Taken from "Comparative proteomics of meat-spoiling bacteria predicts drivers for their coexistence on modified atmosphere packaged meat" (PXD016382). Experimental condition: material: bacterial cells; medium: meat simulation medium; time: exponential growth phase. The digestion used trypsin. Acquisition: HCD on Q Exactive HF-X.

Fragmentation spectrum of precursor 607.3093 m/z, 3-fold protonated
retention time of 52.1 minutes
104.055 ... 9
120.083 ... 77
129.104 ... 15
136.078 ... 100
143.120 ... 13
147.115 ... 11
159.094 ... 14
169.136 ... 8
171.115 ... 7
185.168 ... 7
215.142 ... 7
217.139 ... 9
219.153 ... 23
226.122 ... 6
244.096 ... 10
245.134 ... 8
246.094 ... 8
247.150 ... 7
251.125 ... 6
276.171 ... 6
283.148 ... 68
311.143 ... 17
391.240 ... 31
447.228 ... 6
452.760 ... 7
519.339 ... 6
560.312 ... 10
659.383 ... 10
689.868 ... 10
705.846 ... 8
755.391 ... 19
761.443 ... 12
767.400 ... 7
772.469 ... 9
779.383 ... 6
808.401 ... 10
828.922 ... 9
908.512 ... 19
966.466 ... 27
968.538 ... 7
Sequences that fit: {"YFMNENLFNQKPFK": "99%"}
Modifications: none | Error: +16.3 ppm | Matched intensity: 68% | Bond coverage: 8 of 13 | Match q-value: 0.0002 | Source protein: Glucosamine-6-phosphate deaminase (nagB, A0A2R7ZXV2) | Taxon: Carnobacterium divergens
Fragment assignments: 104.055 M immonium, 120.083 F immonium, 129.104 y1-H2O, 136.078 Y immonium, 147.115 y1, 217.139 PF-CO internal, 244.096 NE internal, 245.134 PF internal, 246.094 MN internal, 283.148 a2, 311.143 b2, 391.240 y3, 519.339 y4, 689.868 y11++, 755.391 y12++, 761.443 y6, 828.922 y13++, 908.512 y7